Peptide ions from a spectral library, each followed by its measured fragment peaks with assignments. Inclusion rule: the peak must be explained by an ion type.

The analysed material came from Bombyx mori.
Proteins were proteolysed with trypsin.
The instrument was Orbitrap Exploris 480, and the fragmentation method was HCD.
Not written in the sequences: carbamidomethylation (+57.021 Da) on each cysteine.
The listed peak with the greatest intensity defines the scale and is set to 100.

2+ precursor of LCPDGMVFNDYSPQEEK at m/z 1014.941
185.093:7 (int(SP))
213.087:13 (int(PD))
226.120:9 (int(PQ))
246.128:23 (a2)
258.145:10 (y2-H2O)
270.109:34 (int(PDG))
274.123:44 (b2)
276.158:12 (y2)
304.099:8 (int(DGM))
355.161:13 (int(PQE))
387.193:9 (y3-H2O)
401.150:45 (int(PDGM))
405.201:12 (y3)
484.207:13 (int(PQEE))
500.219:25 (int(PDGMV))
612.306:8 (y5-H2O)
630.312:100 (y5)
674.272:7 (b6)
717.343:36 (y6)
878.380:23 (y15(2+))
880.408:30 (y7)
995.435:23 (y8)
1109.472:42 (y9)
1256.547:75 (y10)
1355.615:30 (y11)
1543.689:17 (y13)
1755.762:40 (y15)
Estimated confidence: very high, 99%

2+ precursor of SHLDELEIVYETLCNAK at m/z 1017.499
197.104:11 (a2)
207.087:3 (b2-H2O)
218.150:6 (y2)
225.099:100 (b2)
251.152:3 (int(HL))
275.083:4 (int(CN))
315.167:4 (y3-NH3)
320.172:5 (b3-H2O)
332.194:10 (y3)
338.183:35 (b3)
346.121:4 (int(CNA))
358.163:3 (int(LDE))
366.179:2 (int(HLD))
453.210:22 (b4)
475.197:6 (y4-NH3)
487.202:3 (int(DELE))
492.225:22 (y4)
554.258:6 (a5)
564.245:4 (b5-H2O)
582.254:29 (b5)
605.310:11 (y5)
667.347:6 (a6)
677.325:4 (b6-H2O)
689.324:2 (y6-NH3)
695.339:20 (b6)
706.356:19 (y6)
806.365:5 (b7-H2O)
824.380:34 (b7)
835.401:14 (y7)
909.472:4 (a8)
919.456:3 (b8-H2O)
937.465:24 (b8)
973.976:3 (y16(2+))
998.463:29 (y8)
1036.536:18 (b9)
1097.533:26 (y9)
1199.599:4 (b10)
1210.620:18 (y10)
1321.645:3 (y11-H2O)
1328.649:4 (b11)
1339.661:19 (y11)
1411.688:3 (b12-H2O)
1429.680:3 (b12)
1452.745:12 (y12)
1581.786:6 (y13)
1696.820:17 (y14)
1809.900:18 (y15)
Estimated confidence: very high, 99%